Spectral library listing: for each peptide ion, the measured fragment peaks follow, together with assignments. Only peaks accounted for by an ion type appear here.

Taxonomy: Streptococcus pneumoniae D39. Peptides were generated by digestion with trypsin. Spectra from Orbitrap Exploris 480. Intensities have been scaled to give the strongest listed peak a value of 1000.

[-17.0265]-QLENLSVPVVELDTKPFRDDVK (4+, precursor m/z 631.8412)
BEGIN PEAKS
(197.128, 691) a2
(201.124, 103) int. LS
(225.123, 126) b2
(228.135, 99) int. NL
(229.120, 139) int. VE
(244.095, 117) int. EN
(246.182, 432) y2
(296.198, 138) int. VPV
(468.206, 138) b4
(553.309, 204) y9(2+)
(581.292, 133) b5
(586.651, 446) y15(3+)
(610.818, 130) y10(2+)
(723.378, 109) y12-NH3(2+)
(731.880, 378) y12(2+)
(767.405, 128) b7
(781.418, 884) y13(2+)
(830.947, 350) y14(2+)
(870.477, 109) y15-H2O(2+)
(870.969, 195) y15-NH3(2+)
(876.454, 552) y7
(879.479, 1000) y15(2+)
(1105.592, 145) y9
(1333.687, 134) y11
END PEAKS
Probability correct: 90%